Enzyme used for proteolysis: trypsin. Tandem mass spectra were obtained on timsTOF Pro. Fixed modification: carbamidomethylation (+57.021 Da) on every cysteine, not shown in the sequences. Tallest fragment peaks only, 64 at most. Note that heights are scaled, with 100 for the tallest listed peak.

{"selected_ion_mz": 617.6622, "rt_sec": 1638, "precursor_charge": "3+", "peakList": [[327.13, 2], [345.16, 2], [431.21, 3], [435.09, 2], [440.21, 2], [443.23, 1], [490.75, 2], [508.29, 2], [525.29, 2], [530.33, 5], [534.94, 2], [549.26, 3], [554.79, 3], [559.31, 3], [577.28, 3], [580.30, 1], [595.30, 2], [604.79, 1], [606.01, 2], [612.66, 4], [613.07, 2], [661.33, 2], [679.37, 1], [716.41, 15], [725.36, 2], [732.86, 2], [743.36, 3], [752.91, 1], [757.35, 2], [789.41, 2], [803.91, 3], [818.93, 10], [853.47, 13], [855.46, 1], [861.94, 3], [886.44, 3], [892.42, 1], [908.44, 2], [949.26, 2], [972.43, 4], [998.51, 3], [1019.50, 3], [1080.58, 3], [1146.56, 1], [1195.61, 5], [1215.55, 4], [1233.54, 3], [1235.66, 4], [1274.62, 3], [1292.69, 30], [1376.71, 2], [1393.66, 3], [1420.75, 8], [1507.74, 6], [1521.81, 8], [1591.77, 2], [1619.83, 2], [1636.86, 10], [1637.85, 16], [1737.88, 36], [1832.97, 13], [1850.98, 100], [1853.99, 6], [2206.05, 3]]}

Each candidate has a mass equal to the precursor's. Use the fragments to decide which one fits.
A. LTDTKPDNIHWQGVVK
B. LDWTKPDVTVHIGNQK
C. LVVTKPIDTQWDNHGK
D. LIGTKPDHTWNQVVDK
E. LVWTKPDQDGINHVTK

Answer: A (LTDTKPDNIHWQGVVK). A count of matched b and y ions gives 16 for A, 2 for B, 1 for C, 1 for D and 1 for E.

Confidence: firm
Fragment annotation:
  1737.88 y15
  1292.69 y11
  716.41 y6
  853.47 y7
  1636.86 y14
  818.93 y14^2
  1420.75 y12
  1521.81 y13
  1195.61 y10
  530.33 y5
  998.51 b9
  431.21 b4
  577.28 internal PDNIH
  1080.58 y9
  559.31 b5
  1619.83 y14-NH3
  661.33 b11^2
  440.21 internal PDNI
  725.36 b12^2
  490.75 b9-H2O^2
  327.13 internal PDN
  752.91 y13-NH3^2